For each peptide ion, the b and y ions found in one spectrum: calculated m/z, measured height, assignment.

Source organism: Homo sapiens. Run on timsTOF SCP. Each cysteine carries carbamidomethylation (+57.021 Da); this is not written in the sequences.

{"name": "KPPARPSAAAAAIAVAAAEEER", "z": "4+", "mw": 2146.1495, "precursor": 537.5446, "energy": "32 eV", "peak_list": [[304.162, 22, "y2"], [317.146, 11, "y5(2+)"], [433.204, 31, "y3"], [438.756, 32, "b9(2+)"], [474.275, 30, "b10(2+)"], [509.793, 52, "b11(2+)"], [545.312, 100, "b12(2+)"], [550.346, 19, "b5"], [562.247, 43, "y4"], [601.854, 38, "b13(2+)"], [633.284, 55, "y5"], [637.372, 79, "b14(2+)"], [686.907, 23, "b15(2+)"], [704.321, 90, "y6"], [722.425, 11, "b16(2+)"], [775.358, 27, "y7"], [793.462, 12, "b18(2+)"], [805.468, 10, "b8"], [874.427, 19, "y8"], [876.505, 7, "b9"], [945.464, 20, "y9"], [947.542, 16, "b10"], [961.508, 28, "y20(2+)"], [1018.579, 15, "b11"], [1089.616, 25, "b12"]]}

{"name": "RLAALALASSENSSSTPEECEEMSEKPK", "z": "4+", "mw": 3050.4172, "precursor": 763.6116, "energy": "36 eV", "peak_list": [[263.179, 41, "b5(2+)"], [298.698, 23, "b6(2+)"], [341.230, 29, "b3"], [355.240, 61, "b7(2+)"], [372.261, 50, "y3"], [390.758, 100, "b8(2+)"], [412.267, 51, "b4"], [434.274, 53, "b9(2+)"], [501.303, 35, "y4"], [525.351, 53, "b5"], [542.311, 60, "b11(2+)"], [569.249, 41, "y9(2+)"], [588.335, 28, "y5"], [596.388, 88, "b6"], [633.771, 40, "y10(2+)"], [642.849, 65, "b13(2+)"], [709.472, 89, "b7"], [719.376, 7, "y6"], [746.818, 50, "y12(2+)"], [780.509, 81, "b8"], [797.342, 62, "y13(2+)"], [840.858, 47, "y14(2+)"], [848.418, 38, "y7"], [867.541, 56, "b9"], [884.374, 63, "y15(2+)"], [927.890, 52, "y16(2+)"], [977.461, 44, "y8"], [984.912, 26, "y17(2+)"], [1049.433, 26, "y18(2+)"], [1083.616, 24, "b11"], [1092.949, 46, "y19(2+)"], [1136.465, 74, "y20(2+)"], [1137.491, 53, "y9"], [1266.534, 15, "y10"]]}

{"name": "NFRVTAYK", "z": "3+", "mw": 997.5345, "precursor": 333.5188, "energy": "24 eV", "peak_list": [[241.634, 100, "y4(2+)"], [310.176, 70, "y2"], [369.219, 91, "y6(2+)"], [381.213, 39, "y3"], [418.220, 46, "b3"], [482.261, 41, "y4"], [581.329, 76, "y5"], [618.336, 55, "b5"]]}

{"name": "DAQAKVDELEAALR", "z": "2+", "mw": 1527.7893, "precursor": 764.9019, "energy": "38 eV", "peak_list": [[359.240, 100, "y3"], [430.277, 53, "y4"], [559.320, 79, "y5"], [613.330, 16, "b6"], [728.357, 35, "b7"]]}

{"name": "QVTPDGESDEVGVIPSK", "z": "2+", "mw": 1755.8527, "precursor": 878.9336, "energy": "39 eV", "peak_list": [[329.182, 50, "b3"], [331.198, 83, "y3"], [444.282, 100, "y4"], [600.372, 63, "y6"], [699.440, 20, "y7"], [828.483, 37, "y8"], [929.385, 38, "b9"], [943.509, 30, "y9"], [1030.542, 40, "y10"], [1157.496, 24, "b11"], [1159.584, 45, "y11"], [1331.633, 6, "y13"], [1428.685, 35, "y14"]]}

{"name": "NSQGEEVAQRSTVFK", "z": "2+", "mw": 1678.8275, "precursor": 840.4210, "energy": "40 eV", "peak_list": [[294.181, 94, "y2"], [330.141, 100, "b3"], [387.162, 55, "b4"], [581.329, 19, "y5"], [645.247, 58, "b6"], [737.430, 28, "y6"], [936.526, 17, "y8"], [1386.661, 35, "b13"]]}